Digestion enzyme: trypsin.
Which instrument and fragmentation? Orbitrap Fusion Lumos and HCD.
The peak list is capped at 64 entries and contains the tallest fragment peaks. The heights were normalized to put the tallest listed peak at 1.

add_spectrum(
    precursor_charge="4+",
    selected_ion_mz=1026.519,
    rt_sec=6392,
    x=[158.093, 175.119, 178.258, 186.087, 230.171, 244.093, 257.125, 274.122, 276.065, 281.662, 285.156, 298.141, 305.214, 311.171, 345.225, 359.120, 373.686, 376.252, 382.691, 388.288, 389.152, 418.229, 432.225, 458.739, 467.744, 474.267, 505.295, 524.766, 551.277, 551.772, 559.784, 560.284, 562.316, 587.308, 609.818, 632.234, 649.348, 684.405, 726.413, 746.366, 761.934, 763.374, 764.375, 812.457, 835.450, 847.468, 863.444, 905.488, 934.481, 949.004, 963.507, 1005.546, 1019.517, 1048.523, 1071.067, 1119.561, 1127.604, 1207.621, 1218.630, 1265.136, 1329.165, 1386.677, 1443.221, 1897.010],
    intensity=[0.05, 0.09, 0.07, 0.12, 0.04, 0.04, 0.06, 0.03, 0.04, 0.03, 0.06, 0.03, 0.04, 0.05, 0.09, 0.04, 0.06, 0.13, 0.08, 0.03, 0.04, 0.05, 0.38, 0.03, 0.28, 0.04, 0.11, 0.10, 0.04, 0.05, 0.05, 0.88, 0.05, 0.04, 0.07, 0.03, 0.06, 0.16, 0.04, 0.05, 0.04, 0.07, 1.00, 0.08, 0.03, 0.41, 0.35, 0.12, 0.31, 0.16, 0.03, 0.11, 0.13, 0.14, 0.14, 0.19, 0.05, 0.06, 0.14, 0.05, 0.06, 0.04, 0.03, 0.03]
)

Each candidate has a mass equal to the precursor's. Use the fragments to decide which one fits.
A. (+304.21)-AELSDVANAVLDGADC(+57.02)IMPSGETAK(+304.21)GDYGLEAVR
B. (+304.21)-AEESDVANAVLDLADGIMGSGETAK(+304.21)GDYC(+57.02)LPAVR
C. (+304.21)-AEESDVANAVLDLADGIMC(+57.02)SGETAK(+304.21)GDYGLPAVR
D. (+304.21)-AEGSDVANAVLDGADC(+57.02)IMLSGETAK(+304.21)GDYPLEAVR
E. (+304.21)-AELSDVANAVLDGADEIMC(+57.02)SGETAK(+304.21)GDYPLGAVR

Pick D, (+304.21)-AEGSDVANAVLDGADC(+57.02)IMLSGETAK(+304.21)GDYPLEAVR. The matched b and y ions number 5 for A, 4 for B, 4 for C, 30 for D and 4 for E.

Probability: 99%
Identified fragments: 158.093 y1-NH3; 175.119 y1; 186.087 int(AN); 244.093 int(DGA); 257.125 int(ANA); 274.122 int(C(+57.02)I); 276.065 int(DC(+57.02)); 285.156 int(VAN); 305.214 whole tag; 345.225 y3; 359.120 int(DGAD); 376.252 b1; 389.152 int(DC(+57.02)I); 474.267 y4; 505.295 b2; 562.316 b3; 649.348 b4; 684.405 y6; 726.413 y10²⁺; 746.366 b5-H2O; 761.934 y11²⁺; 764.375 b5; 812.457 y12²⁺; 835.450 a6; 847.468 y7; 863.444 b6; 905.488 y14²⁺; 934.481 b7; 949.004 y15²⁺; 1005.546 y16²⁺; 1019.517 y9; 1048.523 b8; 1071.067 y17²⁺; 1119.561 b9; 1127.604 y18²⁺; 1207.621 y19²⁺; 1218.630 b10; 1265.136 y20²⁺; 1329.165 y22²⁺; 1386.677 y23²⁺; 1443.221 y24²⁺; 1897.010 y15